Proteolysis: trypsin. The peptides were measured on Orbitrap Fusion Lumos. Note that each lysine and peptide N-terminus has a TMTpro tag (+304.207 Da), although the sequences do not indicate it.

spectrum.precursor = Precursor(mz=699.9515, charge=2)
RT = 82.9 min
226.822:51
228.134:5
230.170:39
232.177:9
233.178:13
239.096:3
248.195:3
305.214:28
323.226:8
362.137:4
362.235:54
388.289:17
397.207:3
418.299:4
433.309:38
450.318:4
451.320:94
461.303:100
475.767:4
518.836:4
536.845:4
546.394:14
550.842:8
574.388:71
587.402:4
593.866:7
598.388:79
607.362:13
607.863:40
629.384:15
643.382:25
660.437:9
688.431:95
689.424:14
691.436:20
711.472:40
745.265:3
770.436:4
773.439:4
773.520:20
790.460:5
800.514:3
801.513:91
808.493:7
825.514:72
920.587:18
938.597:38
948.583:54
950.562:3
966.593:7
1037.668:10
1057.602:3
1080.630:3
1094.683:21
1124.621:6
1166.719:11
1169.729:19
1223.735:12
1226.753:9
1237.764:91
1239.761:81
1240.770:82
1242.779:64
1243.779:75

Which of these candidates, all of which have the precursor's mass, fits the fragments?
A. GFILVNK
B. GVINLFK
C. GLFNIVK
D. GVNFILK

B - GVINLFK.

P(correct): 99%
Peaks accounted for: 228.134 (internal IN), 305.214 (intact tag), 362.235 (b1), 433.309 (a2), 451.320 (y1), 461.303 (b2), 546.394 (a3), 574.388 (b3), 598.388 (y2), 660.437 (a4), 688.431 (b4), 691.436 (precursor-NH3(2+)), 711.472 (y3), 773.520 (a5), 801.513 (b5), 808.493 (y4-NH3), 825.514 (y4), 920.587 (a6), 938.597 (y5), 948.583 (b6), 1037.668 (y6)